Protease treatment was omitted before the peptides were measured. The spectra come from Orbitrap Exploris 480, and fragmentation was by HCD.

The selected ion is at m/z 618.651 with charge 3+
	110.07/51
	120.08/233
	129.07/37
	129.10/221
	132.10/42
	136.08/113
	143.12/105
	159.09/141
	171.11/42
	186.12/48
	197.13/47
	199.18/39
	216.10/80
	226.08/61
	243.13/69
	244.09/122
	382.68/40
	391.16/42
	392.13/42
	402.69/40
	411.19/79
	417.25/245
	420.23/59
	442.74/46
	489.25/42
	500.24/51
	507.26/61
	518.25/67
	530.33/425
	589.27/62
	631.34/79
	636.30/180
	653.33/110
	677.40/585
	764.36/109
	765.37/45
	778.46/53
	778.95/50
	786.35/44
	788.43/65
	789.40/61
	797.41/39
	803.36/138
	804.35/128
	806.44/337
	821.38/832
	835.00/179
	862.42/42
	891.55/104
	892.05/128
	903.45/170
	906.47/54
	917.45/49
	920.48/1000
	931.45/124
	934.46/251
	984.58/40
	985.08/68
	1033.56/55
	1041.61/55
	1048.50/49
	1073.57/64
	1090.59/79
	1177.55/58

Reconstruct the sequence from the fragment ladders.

The neutral mass of the precursor (m/z 618.651, 3+) is 1852.931 Da.

y ladder, starting at 19.018 for water plus a proton, read from the C-terminus:
y1 132.10: +113.08 = L/I
y3 417.25: +285.15 = perhaps E + R, or V + W (order unknown)
y4 530.33: +113.08 = L/I
y5 677.40: +147.07 = F
y6 806.44: +129.04 = E
y7 920.48: +114.04 = N
y8 1033.56: +113.08 = L/I
y9 1090.59: +57.03 = G
From the last y ion up to MH+: 763.35 = an open gap

b series | from N-terminus | start H+ (1.007):
b2 186.12: +185.11 = perhaps G + K (order unknown)
b4 420.23: +234.11 = perhaps A + Y, or F + S, or H + P (order unknown)
b5 507.26: +87.03 = S
b6 636.30: +129.04 = E
b7 764.36: +128.06 = Q
b8 821.38: +57.02 = G
b9 934.46: +113.08 = L/I
b10 1048.50: +114.04 = N
b11 1177.55: +129.05 = E

These singly charged ions give only part of the sequence: [185.11 Da][234.11 Da]SEQGLNEFL[285.15 Da]L. L stands for leucine or isoleucine, which have the same mass.

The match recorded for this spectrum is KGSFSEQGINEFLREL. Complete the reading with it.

185.11: KG, 185.116 by calculation
234.11: SF, 234.100 by calculation
285.15: RE, 285.144 by calculation
Calculated mass 1852.932 Da; observed 1852.931 Da.

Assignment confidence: secure, 99%
Ions assigned: {"immonium F": 120.08, "y1": 132.10, "int(GI-28)": 143.12, "int(GI)": 171.11, "b2": 186.12, "int(NE-28)": 216.10, "int(NE-18)": 226.08, "y2-18": 243.13, "int(NE)": 244.09, "b7^2": 382.68, "int(NEF)": 391.16, "b8-17^2": 402.69, "b8^2": 411.19, "y3": 417.25, "b4": 420.23, "b5-18": 489.25, "b5": 507.26, "y4": 530.33, "b11^2": 589.27, "b6": 636.30, "y5": 677.40, "b7": 764.36, "y6-18": 788.43, "b14^2": 797.41, "b8-18": 803.36, "b8-17": 804.35, "y6": 806.44, "b8": 821.38, "y7-17": 903.45, "a9": 906.47, "b9-17": 917.45, "y7": 920.48, "b9": 934.46, "y8": 1033.56, "b10": 1048.50, "y9-17": 1073.57, "y9": 1090.59, "b11": 1177.55}